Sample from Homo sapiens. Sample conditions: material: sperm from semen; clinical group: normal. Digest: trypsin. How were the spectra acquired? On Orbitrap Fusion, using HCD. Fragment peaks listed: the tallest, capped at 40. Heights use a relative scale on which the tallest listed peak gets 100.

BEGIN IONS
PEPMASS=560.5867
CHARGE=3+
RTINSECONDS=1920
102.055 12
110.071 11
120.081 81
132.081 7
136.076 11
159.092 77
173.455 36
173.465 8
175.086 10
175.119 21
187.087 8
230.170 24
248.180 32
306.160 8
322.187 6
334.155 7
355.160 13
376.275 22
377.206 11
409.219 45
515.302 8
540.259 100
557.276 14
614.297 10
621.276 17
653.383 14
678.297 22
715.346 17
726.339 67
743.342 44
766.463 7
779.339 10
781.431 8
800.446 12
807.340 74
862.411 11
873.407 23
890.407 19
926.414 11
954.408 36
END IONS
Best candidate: (tmt)-M(ox)EDGEFWMSFR
How sure: almost certain
PTMs: a TMT 6/10/11-plex tag on the N-terminus and oxidation on M1
Elemental formula: C72[13C]4H107N16[15N]O22S2
Precursor error: +3.6 ppm
Ion assignments: imm. E = 102.055, imm. F = 120.081, imm. W = 159.092, y1 = 175.119, cleaved tag = 230.170, internal-FW-CO = 306.160, y2 = 322.187, internal-FW = 334.155, y5-NH3++ = 355.160, b1 = 377.206, y3 = 409.219, y4 = 540.259, b3-CH4SO = 557.276, b4-CH4SO = 614.297, b3 = 621.276, b4 = 678.297, y5 = 726.339, b5-CH4SO = 743.342, a5 = 779.339, b5 = 807.340, y6 = 873.407, b6-CH4SO = 890.407, a6 = 926.414, b6 = 954.408